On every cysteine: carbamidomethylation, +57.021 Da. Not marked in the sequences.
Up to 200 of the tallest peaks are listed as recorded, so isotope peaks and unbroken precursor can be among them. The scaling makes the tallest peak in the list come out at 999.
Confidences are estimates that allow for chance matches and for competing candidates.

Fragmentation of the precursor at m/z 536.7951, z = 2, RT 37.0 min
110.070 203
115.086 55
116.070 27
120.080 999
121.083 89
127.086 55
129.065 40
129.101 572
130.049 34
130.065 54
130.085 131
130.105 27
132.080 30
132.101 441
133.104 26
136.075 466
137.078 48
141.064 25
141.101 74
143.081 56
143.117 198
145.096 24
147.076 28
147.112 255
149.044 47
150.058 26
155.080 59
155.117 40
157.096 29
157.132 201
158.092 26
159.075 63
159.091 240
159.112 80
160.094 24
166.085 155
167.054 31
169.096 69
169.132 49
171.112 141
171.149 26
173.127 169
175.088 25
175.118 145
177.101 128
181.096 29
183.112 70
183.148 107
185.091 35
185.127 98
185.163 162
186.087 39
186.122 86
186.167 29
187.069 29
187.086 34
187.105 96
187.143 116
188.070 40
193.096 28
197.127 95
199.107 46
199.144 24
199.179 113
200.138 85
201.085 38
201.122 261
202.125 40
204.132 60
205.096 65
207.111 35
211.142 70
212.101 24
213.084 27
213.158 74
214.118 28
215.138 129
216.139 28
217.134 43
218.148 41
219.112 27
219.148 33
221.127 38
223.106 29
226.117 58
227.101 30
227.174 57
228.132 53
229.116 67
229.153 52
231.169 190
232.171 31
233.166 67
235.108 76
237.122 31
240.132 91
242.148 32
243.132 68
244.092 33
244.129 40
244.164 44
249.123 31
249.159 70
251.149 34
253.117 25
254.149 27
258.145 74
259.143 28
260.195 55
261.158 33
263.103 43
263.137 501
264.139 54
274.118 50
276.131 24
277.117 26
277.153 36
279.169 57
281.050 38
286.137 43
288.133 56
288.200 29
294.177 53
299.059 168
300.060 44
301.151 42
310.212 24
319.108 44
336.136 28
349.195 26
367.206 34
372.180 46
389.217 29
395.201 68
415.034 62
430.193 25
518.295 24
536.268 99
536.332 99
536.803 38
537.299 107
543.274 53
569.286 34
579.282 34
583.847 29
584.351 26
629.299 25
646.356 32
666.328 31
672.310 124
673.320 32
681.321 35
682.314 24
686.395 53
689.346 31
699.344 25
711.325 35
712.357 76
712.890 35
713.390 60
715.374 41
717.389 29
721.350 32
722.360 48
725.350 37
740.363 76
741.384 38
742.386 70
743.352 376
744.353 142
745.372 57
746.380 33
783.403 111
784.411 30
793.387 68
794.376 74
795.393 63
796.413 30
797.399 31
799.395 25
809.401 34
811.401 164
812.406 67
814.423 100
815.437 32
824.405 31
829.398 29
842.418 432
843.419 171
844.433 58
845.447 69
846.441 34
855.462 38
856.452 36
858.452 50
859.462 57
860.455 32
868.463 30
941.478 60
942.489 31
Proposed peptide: KGDELEAVVL
P(correct): 0.99
Lower-ranked matches: n/a
PTMs: none; Formula: C47H81N11O17; Theoretical neutral mass: 1071.5812 Da; Error: -5.2 ppm; Backbone bonds with an ion: 8 of 9; Measured neutral mass: 1071.576 Da; Stretches of unproven order: K1-G2
Peak identities: 132.101 y1, 133.104 y1 M+1, 169.096 b2-NH3, 186.122 b2, 213.158 y2-H2O, 231.169 y2, 232.171 y2 M+1, 263.137 b5-H2O 2+, 301.151 b3, 372.180 b7 2+, 430.193 b4, 543.274 b5, 672.310 b6, 725.350 b7-H2O, 743.352 b7, 744.353 b7 M+1, 814.423 a8, 824.405 b8-H2O, 842.418 b8, 843.419 b8 M+1, 941.478 b9, 942.489 b9 M+1

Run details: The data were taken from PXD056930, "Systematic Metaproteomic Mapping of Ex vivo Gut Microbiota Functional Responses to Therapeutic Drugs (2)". Protease used: trypsin. Recorded with HCD fragmentation (instrument: Orbitrap Exploris 480).